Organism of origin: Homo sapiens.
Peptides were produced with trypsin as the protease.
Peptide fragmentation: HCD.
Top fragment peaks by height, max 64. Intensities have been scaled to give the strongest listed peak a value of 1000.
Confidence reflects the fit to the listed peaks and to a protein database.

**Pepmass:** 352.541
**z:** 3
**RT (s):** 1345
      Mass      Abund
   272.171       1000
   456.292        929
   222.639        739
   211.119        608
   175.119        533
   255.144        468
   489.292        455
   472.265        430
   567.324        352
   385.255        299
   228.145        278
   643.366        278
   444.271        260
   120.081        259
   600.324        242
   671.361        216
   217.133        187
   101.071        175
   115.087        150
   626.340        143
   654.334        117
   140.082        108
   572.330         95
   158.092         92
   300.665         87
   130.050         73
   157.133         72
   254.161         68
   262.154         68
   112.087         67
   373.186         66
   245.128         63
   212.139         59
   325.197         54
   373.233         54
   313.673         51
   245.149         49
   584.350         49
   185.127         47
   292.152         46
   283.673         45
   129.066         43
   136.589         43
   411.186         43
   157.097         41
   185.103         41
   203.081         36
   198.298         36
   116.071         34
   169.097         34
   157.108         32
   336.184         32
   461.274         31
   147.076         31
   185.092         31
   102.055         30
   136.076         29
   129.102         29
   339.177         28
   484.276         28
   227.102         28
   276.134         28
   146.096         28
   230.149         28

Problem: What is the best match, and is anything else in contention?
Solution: ARPFQALPR (99%)

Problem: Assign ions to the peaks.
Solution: 101.071 (Imm-Q), 112.087 (Imm-R-NH3), 120.081 (Imm-F), 136.589 (y2++), 157.108 (y1-H2O+), 157.133 (internal AL-CO), 158.092 (y1-NH3+), 175.119 (y1+), 185.127 (internal AL), 211.119 (b2-NH3+), 217.133 (internal PF-CO), 228.145 (b2+), 245.128 (internal PF), 254.161 (y2-H2O+), 255.144 (y2-NH3+), 272.171 (y2+), 276.134 (internal FQ), 292.152 (b5-NH3++), 300.665 (b5++), 325.197 (b3+), 336.184 (b6++), 373.186 (internal PFQ), 385.255 (y3+), 444.271 (a4+), 456.292 (y4+), 472.265 (b4+), 484.276 (y8-NH3++), 567.324 (y5-NH3+), 572.330 (a5+), 584.350 (y5+), 600.324 (b5+), 643.366 (a6+), 654.334 (b6-NH3+), 671.361 (b6+)

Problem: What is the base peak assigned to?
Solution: That peak, m/z 272.171, is y2+: the last 2 residues (PR), charge 1+.